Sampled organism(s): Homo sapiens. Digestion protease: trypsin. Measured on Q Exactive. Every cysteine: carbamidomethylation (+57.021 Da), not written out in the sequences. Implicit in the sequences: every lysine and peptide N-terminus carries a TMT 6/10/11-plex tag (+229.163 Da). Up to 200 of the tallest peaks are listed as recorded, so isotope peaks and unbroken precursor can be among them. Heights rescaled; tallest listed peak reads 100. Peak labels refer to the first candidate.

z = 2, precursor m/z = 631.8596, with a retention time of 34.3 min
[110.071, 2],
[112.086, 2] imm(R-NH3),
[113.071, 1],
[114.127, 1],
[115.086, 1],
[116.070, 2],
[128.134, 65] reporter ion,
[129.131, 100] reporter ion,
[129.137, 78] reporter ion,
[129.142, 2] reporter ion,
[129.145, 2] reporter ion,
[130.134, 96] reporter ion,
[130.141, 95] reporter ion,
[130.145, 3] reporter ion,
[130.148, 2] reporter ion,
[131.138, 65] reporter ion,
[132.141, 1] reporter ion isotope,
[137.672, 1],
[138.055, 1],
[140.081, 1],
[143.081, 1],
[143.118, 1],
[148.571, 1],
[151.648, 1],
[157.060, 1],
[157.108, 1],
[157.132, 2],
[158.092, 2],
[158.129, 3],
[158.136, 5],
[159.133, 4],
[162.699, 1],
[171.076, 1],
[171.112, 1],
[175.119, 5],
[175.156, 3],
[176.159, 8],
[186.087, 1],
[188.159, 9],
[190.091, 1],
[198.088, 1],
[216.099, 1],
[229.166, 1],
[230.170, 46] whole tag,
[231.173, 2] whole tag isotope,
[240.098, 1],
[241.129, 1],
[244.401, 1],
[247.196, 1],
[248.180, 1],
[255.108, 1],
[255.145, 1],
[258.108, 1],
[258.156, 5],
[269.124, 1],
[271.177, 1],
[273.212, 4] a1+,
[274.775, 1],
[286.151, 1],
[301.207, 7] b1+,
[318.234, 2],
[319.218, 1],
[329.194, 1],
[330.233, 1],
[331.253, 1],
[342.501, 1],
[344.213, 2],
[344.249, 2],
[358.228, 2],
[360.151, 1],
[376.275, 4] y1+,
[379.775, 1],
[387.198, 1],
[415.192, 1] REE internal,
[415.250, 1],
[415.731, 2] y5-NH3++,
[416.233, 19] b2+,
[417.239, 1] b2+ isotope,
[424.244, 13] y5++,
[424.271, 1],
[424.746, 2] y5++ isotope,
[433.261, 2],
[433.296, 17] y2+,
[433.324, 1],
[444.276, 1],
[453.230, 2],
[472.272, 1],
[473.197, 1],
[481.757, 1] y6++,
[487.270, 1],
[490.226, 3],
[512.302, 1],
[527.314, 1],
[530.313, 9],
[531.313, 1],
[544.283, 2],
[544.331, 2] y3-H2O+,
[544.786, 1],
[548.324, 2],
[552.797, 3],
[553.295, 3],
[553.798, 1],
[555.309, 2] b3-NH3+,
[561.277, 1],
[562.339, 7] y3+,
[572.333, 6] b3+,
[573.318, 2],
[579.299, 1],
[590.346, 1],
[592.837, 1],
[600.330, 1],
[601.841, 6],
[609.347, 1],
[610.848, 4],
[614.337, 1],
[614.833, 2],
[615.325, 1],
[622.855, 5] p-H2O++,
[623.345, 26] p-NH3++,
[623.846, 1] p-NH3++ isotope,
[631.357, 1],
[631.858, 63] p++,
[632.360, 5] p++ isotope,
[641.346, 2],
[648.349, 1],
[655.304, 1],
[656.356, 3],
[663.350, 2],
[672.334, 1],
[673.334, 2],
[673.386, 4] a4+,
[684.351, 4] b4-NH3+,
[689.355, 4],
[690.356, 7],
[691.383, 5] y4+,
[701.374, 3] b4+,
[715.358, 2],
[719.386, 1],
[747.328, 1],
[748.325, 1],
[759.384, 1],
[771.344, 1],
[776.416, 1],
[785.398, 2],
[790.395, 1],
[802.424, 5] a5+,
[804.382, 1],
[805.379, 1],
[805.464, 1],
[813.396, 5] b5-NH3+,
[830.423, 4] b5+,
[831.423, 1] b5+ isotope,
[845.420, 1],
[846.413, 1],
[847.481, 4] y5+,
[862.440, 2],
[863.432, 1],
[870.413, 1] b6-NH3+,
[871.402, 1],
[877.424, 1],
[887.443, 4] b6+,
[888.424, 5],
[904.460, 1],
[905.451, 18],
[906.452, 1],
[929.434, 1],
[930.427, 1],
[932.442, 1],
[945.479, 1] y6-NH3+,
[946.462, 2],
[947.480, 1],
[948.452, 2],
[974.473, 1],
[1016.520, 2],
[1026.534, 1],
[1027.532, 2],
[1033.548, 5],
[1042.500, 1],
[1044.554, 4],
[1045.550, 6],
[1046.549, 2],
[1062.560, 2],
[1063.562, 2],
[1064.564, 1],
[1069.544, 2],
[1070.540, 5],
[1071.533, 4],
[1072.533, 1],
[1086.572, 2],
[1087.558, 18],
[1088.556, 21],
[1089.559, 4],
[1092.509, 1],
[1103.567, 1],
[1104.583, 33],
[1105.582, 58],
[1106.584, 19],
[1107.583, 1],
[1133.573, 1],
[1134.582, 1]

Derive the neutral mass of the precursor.
First m/z − 1.00728, then × 2: 1261.705 Da.

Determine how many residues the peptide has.
Residues: 7.

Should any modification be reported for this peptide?
No, none.

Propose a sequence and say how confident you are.
ADREEGK - 99%

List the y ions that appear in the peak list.
y1, y2, y3, y4, y5 and y6.

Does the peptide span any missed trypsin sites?
Yes, 1; the enzyme did not cut after R3.